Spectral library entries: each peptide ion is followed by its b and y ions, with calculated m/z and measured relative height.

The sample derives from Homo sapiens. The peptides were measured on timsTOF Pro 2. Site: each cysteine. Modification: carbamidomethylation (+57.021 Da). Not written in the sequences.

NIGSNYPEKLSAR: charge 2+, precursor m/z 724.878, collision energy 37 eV
1334.706 0.21 (y12)
1221.622 0.52 (y11)
1203.600 0.21 (b11)
1164.601 0.21 (y10)
1077.569 0.12 (y9)
963.526 0.59 (y8)
800.462 1.00 (y7)
703.410 0.10 (y6)
649.294 0.21 (b6)
574.367 0.52 (y5)
486.231 0.34 (b5)
446.272 0.25 (y4)
372.188 0.81 (b4)
333.188 0.51 (y3)
285.156 0.37 (b3)
228.134 0.49 (b2)

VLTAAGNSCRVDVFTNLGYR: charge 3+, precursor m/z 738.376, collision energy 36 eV
1244.605 0.18 (b12)
1183.611 0.25 (y10)
1084.542 0.44 (y9)
1057.526 0.38 (y19 2+)
1000.984 0.52 (y18 2+)
969.515 0.07 (y8)
950.460 1.00 (y17 2+)
914.942 0.44 (y16 2+)
909.962 0.06 (b17 2+)
879.423 0.25 (y15 2+)
870.447 0.33 (y7)
850.912 0.39 (y14 2+)
793.891 0.07 (y13 2+)
750.375 0.20 (y12 2+)
745.875 0.22 (b14 2+)
723.378 0.18 (y6)
627.346 0.07 (b7)
622.806 0.13 (b12 2+)
622.331 0.39 (y5)
508.288 0.07 (y4)
456.282 0.25 (b5)
395.204 0.33 (y3)
338.182 0.23 (y2)
314.207 0.21 (b3)
213.160 0.07 (b2)

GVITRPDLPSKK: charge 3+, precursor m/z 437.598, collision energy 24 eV
1041.605 0.07 (y9)
949.547 0.07 (b9)
784.456 0.07 (y7)
739.410 0.18 (b7)
582.840 0.35 (b11 2+)
577.848 1.00 (y10 2+)
572.377 0.30 (y5)
521.306 0.76 (y9 2+)
459.293 0.61 (y4)
362.240 0.54 (y3)

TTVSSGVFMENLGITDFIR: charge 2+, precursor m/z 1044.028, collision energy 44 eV
1554.798 0.20 (y13)
1455.730 0.20 (y12)
1323.625 0.54 (b13)
1266.604 0.59 (b12)
1048.579 1.00 (y9)
934.536 0.78 (y8)
821.452 0.57 (y7)
779.393 0.37 (b8)
764.430 0.19 (y6)
533.257 0.69 (b6)
389.203 0.57 (b4)